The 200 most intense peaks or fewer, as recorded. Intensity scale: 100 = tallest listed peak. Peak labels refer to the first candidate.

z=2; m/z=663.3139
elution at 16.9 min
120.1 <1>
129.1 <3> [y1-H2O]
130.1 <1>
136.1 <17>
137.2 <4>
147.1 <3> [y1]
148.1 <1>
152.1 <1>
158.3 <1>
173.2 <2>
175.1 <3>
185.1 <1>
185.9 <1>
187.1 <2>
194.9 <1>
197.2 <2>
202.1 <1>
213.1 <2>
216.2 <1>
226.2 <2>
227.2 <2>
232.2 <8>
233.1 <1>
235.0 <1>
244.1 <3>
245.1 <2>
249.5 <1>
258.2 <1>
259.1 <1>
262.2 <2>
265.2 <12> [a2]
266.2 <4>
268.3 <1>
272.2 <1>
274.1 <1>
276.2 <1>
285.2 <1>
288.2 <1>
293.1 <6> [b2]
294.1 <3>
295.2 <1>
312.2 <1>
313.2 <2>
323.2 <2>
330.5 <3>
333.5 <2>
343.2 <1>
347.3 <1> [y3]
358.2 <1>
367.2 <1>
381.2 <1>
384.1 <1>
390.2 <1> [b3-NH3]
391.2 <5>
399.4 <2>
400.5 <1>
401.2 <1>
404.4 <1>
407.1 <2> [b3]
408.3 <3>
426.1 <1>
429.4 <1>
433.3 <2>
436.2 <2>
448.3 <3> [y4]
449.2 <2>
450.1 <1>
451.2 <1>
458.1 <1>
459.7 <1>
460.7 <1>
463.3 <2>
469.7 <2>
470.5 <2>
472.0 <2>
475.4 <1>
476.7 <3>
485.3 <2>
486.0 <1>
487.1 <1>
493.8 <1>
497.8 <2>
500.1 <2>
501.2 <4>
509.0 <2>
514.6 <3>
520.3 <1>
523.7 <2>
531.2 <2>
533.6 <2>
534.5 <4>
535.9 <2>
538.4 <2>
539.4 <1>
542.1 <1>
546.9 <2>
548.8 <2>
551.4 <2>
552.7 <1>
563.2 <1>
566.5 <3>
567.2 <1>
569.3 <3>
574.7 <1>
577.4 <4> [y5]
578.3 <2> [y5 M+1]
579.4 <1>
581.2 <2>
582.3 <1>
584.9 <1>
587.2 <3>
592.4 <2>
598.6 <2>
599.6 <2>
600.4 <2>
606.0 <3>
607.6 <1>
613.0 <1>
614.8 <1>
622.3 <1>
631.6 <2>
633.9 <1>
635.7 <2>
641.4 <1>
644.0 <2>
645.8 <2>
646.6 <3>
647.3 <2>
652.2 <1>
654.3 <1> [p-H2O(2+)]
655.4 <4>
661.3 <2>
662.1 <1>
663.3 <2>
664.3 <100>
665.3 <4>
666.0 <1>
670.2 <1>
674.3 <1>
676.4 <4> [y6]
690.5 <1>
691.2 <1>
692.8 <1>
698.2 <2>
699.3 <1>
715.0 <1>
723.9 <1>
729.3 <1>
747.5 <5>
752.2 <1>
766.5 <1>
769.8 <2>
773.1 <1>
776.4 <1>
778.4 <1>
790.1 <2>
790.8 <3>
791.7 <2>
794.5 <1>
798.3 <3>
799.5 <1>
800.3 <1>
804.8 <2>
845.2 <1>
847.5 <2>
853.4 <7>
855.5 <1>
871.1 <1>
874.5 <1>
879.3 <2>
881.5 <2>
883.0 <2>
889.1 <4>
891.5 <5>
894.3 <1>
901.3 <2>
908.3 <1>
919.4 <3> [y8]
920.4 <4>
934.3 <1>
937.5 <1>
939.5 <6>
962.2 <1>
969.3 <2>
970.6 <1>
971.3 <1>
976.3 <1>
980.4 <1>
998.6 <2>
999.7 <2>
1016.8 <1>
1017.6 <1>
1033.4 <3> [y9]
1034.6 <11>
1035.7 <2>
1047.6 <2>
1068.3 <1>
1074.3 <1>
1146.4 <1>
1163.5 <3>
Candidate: YENENVETVTK (confident, 99%)
Theoretical neutral mass: 1324.6147 Da
Precursor mass error: -1.1 ppm
Matched intensity: 9%
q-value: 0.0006
Species: Homo sapiens

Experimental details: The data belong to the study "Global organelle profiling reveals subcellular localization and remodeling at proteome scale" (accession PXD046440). Species in the dataset: Homo sapiens and Human coronavirus OC43. Experimental condition: strain: HEK293; material: cells. The digest was prepared with trypsin. Instrument: Orbitrap Fusion Lumos (fragmentation by HCD). Fragment m/z values are accurate only to about 0.5.